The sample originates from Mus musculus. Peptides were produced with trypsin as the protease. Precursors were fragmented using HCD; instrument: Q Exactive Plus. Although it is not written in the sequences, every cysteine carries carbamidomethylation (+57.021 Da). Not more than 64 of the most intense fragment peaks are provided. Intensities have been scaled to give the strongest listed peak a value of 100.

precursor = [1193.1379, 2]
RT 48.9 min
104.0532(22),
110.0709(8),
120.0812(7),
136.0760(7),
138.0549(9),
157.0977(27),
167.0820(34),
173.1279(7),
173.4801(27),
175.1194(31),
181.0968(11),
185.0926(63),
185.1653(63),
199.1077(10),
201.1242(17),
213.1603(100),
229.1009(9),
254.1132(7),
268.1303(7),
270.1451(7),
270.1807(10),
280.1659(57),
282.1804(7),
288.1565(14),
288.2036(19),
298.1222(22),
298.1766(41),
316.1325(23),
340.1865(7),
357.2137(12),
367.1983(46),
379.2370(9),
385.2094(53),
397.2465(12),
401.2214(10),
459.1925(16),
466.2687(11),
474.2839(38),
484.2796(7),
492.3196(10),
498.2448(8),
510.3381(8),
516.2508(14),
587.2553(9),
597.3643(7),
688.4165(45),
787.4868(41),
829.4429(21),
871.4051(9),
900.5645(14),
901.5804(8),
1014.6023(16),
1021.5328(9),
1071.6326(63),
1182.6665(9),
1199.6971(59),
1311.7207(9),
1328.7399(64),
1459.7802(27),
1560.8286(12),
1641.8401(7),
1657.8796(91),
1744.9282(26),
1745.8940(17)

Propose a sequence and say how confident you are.
VLMPSLSPTMEQGNIVK[hydroxyisobutyryl]WLR - 90%

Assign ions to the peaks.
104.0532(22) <Imm-M>,
110.0709(8) <?>,
120.0812(7) <?>,
136.0760(7) <?>,
138.0549(9) <?>,
157.0977(27) <int(PS-CO)>,
167.0820(34) <int(PS-H2O)>,
173.1279(7) <int(SL-CO)>,
173.4801(27) <?>,
175.1194(31) <y1>,
181.0968(11) <int(PT-H2O)>,
185.0926(63) <int(PS)>,
185.1653(63) <a2>,
199.1077(10) <int(PT)>,
201.1242(17) <int(SL)>,
213.1603(100) <b2>,
229.1009(9) <int(MP)>,
254.1132(7) <?>,
268.1303(7) <?>,
270.1451(7) <int(SLS-H2O)>,
270.1807(10) <?>,
280.1659(57) <int(PSL-H2O)>,
282.1804(7) <?>,
288.1565(14) <int(SLS)>,
288.2036(19) <y2>,
298.1222(22) <int(MPS-H2O)>,
298.1766(41) <int(PSL)>,
316.1325(23) <int(MPS)>,
340.1865(7) <?>,
357.2137(12) <?>,
367.1983(46) <?>,
379.2370(9) <?>,
385.2094(53) <int(PSLS)>,
397.2465(12) <?>,
401.2214(10) <int(K[hydroxyisobutyryl]W)>,
459.1925(16) <int(PTME)>,
466.2687(11) <?>,
474.2839(38) <y3>,
484.2796(7) <?>,
492.3196(10) <?>,
498.2448(8) <?>,
510.3381(8) <?>,
516.2508(14) <?>,
587.2553(9) <int(PTMEQ)>,
597.3643(7) <?>,
688.4165(45) <y4>,
787.4868(41) <y5>,
829.4429(21) <y13++>,
871.4051(9) <?>,
900.5645(14) <y6>,
901.5804(8) <?>,
1014.6023(16) <y7>,
1021.5328(9) <y17++>,
1071.6326(63) <y8>,
1182.6665(9) <y9-NH3>,
1199.6971(59) <y9>,
1311.7207(9) <y10-NH3>,
1328.7399(64) <y10>,
1459.7802(27) <y11>,
1560.8286(12) <y12>,
1641.8401(7) <?>,
1657.8796(91) <y13>,
1744.9282(26) <y14>,
1745.8940(17) <?>

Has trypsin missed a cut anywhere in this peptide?
No missed sites.

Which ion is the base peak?
The ion b2 gives the peak at m/z 213.1603; it corresponds to the first 2 residues (VL), charge 1+.

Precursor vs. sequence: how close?
Theory gives m/z 1193.1371; the error is then +0.7 ppm.

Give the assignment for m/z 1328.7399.
For m/z 1328.7399, the assignment is y10: the last 10 residues (EQGNIVKWLR), charge 1+.